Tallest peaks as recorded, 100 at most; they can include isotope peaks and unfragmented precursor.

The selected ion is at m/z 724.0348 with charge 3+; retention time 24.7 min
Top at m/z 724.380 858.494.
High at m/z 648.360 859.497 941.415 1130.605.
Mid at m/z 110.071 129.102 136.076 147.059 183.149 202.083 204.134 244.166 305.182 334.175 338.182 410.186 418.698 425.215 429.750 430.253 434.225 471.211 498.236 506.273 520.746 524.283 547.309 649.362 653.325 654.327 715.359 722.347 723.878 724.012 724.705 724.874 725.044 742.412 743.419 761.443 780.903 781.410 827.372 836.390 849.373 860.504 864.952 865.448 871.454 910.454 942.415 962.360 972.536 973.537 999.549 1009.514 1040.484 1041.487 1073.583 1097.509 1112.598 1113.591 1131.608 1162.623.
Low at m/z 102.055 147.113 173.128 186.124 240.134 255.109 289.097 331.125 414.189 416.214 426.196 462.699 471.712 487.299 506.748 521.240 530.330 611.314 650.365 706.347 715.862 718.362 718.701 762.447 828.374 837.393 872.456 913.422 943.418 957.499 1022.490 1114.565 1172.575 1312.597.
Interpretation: SIHSVEC[+71.0371]NVGTNPITIETGK
Chance of being right: 0.90
Chemical formula: C91H152N26O33S
Mass error: +4.1 ppm
Explained intensity: 57%
Bonds covered: 17 of 19
Species: Akkermansia muciniphila
Precursor neutral mass: 2169.083 Da
Order taken from the database: S1-H3
Assignments: immonium E at 102.055, immonium H at 110.071, y1-H2O at 129.102, y1 at 147.113, a2 at 173.128, y2-H2O at 186.124, y2 at 204.134, int C[+71.0371]N at 289.097, y3 at 305.182, b3 at 338.182, b7^2+ at 414.189, y4-H2O at 416.214, b4 at 425.215, y8^2+ at 429.750, y8^2+ M+1 at 430.253, y4 at 434.225, b8-NH3^2+ at 462.699, b8^2+ at 471.211, b8^2+ M+1 at 471.712, b5-H2O at 506.273, b9^2+ at 520.746, b5 at 524.283, y5 at 547.309, y6 at 648.360, y6 M+1 at 649.362, y6 M+2 at 650.365, b6 at 653.325, b6 M+1 at 654.327, precursor-NH3^3+ at 718.362, precursor-NH3^3+ M+1 at 718.701, y7 at 761.443, y7 M+1 at 762.447, b7 at 827.372, b7 M+1 at 828.374, y8 at 858.494, y8 M+1 at 859.497, y8 M+2 at 860.504, a8 at 913.422, b8 at 941.415, b8 M+1 at 942.415, b8 M+2 at 943.418, y9 at 972.536, y9 M+1 at 973.537, b9 at 1040.484, b9 M+1 at 1041.487, y10 at 1073.583, b10 at 1097.509, y11-H2O at 1112.598, y11 at 1130.605, y11 M+1 at 1131.608, b12 at 1312.597

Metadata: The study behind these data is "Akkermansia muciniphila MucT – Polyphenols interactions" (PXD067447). The sample was obtained from Akkermansia muciniphila ATCC BAA-835. Conditions of this sample: strain: MucT (ATCC BAA-835); material: cells; medium: basal medium; treatment: vehicle control; time: 21 h. Protein digestion was performed with trypsin. Measured on Orbitrap Exploris 480 (HCD).